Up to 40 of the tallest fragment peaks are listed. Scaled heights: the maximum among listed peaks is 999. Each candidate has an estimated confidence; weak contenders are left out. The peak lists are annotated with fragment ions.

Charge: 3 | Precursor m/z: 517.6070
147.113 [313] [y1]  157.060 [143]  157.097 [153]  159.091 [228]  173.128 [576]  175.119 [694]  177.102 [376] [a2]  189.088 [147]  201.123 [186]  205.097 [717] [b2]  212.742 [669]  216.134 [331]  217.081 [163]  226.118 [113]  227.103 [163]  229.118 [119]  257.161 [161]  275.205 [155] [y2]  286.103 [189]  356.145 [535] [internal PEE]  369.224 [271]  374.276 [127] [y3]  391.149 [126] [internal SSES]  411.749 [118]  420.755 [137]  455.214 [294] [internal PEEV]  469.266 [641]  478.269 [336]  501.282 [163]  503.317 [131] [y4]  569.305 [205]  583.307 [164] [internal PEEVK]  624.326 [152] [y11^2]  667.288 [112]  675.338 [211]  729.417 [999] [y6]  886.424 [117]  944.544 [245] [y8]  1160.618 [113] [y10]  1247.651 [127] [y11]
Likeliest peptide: FGVSSESKPEEVKK, 99%
Modifications: none
Formula: C68H111N17O24
Theoretical neutral mass: 1549.7988 Da
Intensity explained: 42%
Bond coverage: 9 of 13
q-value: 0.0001
Observed mass: 1549.799 Da

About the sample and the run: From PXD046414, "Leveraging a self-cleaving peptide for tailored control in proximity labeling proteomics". The sample under study is from Homo sapiens. TurboID proximity labeling with a T2A self-cleaving peptide (split) versus a non-cleaving mutant (link) design, so that the protein of interest is present in both the experimental and control setups at matched expression levels. It was applied to the glucocorticoid receptor and the SARS-CoV-2 nucleocapsid and NSP7 proteins in doxycycline-inducible human cells. Biotinylated proteins were enriched on streptavidin and identified by LC-MS/MS. The sample: material: cells; extract: streptavidin pull-down of biotinylated proteins. Proteolysis was carried out with trypsin. MS/MS acquired on Q Exactive HF. These are deconvoluted peaks, so an ion of higher charge, the precursor included, can appear at its 1+ m/z.